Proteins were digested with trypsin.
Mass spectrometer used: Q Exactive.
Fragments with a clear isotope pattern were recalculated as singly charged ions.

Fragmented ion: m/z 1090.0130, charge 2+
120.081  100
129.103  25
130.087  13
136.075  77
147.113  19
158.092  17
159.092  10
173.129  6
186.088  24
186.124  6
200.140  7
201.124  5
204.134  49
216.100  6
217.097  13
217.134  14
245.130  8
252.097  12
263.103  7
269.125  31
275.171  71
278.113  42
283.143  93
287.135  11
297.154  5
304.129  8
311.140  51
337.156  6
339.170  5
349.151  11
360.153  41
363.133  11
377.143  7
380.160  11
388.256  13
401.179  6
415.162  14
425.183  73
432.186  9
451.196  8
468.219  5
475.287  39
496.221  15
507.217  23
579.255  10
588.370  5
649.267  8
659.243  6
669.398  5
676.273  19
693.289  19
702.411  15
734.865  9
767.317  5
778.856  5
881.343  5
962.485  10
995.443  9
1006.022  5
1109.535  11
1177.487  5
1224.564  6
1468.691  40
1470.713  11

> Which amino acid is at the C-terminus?
K (lysine).

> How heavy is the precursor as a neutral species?
Neutral mass: 2178.011 Da; formula: (m/z − 1.00728) × 2.

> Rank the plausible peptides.
FYNATNPFDFMENISLAGK [0.99]

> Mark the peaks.
120.081 [imm F], 283.143 [a2], 136.075 [imm Y], 425.183 [b3], 275.171 [y3], 311.140 [b2], 204.134 [y2], 278.113 [int YN], 360.153 [int PFD], 1468.691 [y13], 475.287 [y5], 269.125 [int NAT-H2O], 129.103 [y1-H2O], 186.088 [int NA], 693.289 [b6-H2O], 147.113 [y1], 158.092 [int NA-CO], 496.221 [b4], 702.411 [y7], 217.134 [int PF-CO], 130.087 [y1-NH3], 388.256 [y4], 349.151 [int YNA], 287.135 [int NAT], 579.255 [b5-H2O], 962.485 [y9], 734.865 [y13++], 245.130 [int PF], 263.103 [int FD], 216.100 [int TN], 401.179 [int NATN], 173.129 [int IS-CO], 186.124 [y2-H2O], 201.124 [int IS], 588.370 [y6]